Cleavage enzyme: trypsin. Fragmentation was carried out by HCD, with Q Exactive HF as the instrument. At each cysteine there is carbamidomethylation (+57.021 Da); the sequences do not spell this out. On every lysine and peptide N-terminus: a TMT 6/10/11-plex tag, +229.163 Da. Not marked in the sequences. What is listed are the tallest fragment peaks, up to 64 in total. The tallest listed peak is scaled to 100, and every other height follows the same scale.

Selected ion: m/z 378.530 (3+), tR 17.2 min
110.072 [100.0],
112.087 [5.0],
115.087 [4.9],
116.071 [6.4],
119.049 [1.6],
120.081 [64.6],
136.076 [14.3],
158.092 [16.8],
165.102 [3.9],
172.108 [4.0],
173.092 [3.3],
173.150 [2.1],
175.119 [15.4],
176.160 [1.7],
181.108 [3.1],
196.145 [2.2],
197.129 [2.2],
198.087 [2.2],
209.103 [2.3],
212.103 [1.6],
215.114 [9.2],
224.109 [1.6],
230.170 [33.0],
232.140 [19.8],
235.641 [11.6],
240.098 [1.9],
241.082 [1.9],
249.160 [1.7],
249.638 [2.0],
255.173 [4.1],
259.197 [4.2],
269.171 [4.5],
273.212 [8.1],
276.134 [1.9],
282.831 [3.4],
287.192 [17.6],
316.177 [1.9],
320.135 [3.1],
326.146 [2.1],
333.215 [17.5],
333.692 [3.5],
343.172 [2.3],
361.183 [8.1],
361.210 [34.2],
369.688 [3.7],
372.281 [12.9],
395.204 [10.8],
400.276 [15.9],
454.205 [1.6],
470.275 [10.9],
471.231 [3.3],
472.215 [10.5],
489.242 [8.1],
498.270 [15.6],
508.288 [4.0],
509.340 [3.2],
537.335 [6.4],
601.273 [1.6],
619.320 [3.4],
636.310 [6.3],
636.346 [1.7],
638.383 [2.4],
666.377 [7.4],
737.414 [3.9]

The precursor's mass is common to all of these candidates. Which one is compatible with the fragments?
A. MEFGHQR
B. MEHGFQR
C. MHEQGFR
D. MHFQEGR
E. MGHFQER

Result: D, MHFQEGR.

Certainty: almost certain
Ion assignments: 110.072 -> imm(H) | 112.087 -> imm(R-17) | 120.081 -> imm(F) | 158.092 -> y1-17 | 175.119 -> y1 | 215.114 -> y2-17 | 230.170 -> whole tag | 232.140 -> y2 | 249.638 -> b2^2 | 276.134 -> internal FQ | 333.215 -> a1 | 343.172 -> y3-18 | 361.183 -> y3 | 361.210 -> b1 | 470.275 -> a2 | 471.231 -> y4-18 | 472.215 -> y4-17 | 489.242 -> y4 | 498.270 -> b2 | 636.310 -> y5